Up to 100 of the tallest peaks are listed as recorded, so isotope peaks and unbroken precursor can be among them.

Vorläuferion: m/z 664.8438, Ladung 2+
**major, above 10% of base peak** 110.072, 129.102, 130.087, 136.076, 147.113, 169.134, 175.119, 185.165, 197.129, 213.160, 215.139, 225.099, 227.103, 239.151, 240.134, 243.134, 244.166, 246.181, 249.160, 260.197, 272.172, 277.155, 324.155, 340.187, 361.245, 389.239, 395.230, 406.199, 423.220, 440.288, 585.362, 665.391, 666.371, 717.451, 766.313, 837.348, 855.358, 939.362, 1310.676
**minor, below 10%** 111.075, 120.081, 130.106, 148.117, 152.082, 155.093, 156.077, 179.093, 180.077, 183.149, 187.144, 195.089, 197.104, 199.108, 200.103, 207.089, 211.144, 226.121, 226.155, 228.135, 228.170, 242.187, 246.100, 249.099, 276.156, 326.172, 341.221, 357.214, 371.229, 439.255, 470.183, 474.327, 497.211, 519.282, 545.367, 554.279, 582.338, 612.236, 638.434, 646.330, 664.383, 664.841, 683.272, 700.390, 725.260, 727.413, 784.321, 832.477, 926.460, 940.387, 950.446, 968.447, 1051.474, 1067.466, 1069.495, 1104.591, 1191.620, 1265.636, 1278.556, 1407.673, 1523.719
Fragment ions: y1 +K (147.113), y2 +L (260.197), y3 +T (361.245), y4 +L (474.327), y5 +A (545.367), y7 +AT (717.451), y8 +N(+0.98) (832.477), y11 +SNA (1104.591), y12 +S (1191.620), b2 +HS (225.099), b5 +SNA (497.211), b6 +N(+0.98) (612.236), b7 +A (683.272), b8 +T (784.321), b9 +A (855.358), b10 +L (968.447), b11 +T (1069.495), y1-H2O (129.102), y1-NH3 (130.087), y2-H2O (242.187), b2-H2O (207.089), b8-H2O (766.313), b9-H2O (837.348), b11-H2O (1051.474), a2 (197.104), p++ (664.841), ATAL internal (357.214), imm(H) (110.072), imm(H) isotope (111.075), y1-H2O isotope (130.106), y1 isotope (148.117)
Ranking: {"HSSNAN(+0.98)ATALTLK": "99%"}
Modified residues: deamidation on N6
Theoretical neutral mass: 1327.6732 Da
Precursor mass error: -0.1 ppm
Cleavages seen: 10 of 12
Observed mass: 1327.673 Da

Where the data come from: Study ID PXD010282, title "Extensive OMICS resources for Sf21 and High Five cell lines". Species listed for the study: Spodoptera frugiperda and Trichoplusia ni. Conditions of this sample: strain: Sf21; material: cells; extract: tryptic peptides, high pH reversed-phase prefractionated; method: MaxQuant Andromeda peak list, HCD FTMS. Cleaved with trypsin. These are deconvoluted peaks, so an ion of higher charge, the precursor included, can appear at its 1+ m/z.